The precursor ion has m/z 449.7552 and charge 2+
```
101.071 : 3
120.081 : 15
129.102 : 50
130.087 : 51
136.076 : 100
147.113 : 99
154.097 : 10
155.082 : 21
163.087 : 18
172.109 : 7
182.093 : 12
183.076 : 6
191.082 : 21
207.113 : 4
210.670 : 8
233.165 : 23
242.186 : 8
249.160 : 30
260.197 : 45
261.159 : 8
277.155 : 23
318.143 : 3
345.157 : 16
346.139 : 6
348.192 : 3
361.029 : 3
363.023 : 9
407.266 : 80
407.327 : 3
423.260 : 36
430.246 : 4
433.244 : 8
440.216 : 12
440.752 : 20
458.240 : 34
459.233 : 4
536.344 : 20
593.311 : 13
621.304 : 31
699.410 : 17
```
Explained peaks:
147.113,y(1)
260.197,y(2)
423.260,y(3)
536.344,y(4)
699.410,y(5)
129.102,y(1)-H2O
130.087,y(1)-NH3
242.186,y(2)-H2O
182.093,b(2)-H2O
183.076,b(2)-NH3
345.157,b(3)-H2O
346.139,b(3)-NH3
458.240,b(4)-H2O
621.304,b(5)-H2O
101.071,a(1)
172.109,a(2)
440.752,parent-H2O++
249.160,YL-CO internal
277.155,YL internal
348.192,AYL internal
440.216,YLY internal
136.076,imm. Y
Best hit: QAYLYIK
ID confidence: 99%
Modifications: none
Formula: C44H67N9O11
Monoisotopic mass: 897.4960 Da
Share of listed intensity explained: 71%
Bonds covered: 5 of 6
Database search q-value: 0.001
Protein: ATLF-like domain-containing protein (CD630_15970, Q186F3)
Residues: 118-124
Organism: Clostridioides difficile
Precursor neutral mass: 897.496 Da

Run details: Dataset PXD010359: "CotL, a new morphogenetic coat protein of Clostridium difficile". The sample was taken from Clostridioides difficile 630. Sample details: strain: 630; material: spores; extract: total spore proteins, urea 8 M. The digesting enzyme was trypsin. Instrument = Q Exactive HF; fragmentation = HCD.